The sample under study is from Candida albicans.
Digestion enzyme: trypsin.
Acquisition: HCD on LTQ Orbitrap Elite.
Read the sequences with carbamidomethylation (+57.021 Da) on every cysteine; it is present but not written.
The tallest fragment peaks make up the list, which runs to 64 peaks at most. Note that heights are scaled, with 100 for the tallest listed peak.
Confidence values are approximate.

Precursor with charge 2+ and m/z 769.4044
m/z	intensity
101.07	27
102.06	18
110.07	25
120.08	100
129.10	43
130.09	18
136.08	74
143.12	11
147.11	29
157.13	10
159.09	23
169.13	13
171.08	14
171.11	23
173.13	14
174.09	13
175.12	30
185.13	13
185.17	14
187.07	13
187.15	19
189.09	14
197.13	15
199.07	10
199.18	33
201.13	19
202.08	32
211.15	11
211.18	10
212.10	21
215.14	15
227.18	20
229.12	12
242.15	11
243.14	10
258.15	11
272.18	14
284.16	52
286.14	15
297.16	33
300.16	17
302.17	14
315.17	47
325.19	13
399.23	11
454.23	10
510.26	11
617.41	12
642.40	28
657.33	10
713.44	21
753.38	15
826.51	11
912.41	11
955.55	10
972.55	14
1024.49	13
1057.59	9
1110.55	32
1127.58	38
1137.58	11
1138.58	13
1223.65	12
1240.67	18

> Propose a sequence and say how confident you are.
NSILPNIEFFDTK
How sure: high

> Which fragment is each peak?
102.06,immonium E
120.08,immonium F
129.10,y1-18
130.09,y1-17
147.11,y1
174.09,a2
202.08,b2
297.16,b3-18
315.17,b3
325.19,internal-LPN
454.23,internal-PNIE
510.26,y4
657.33,y5
1110.55,y9
1223.65,y10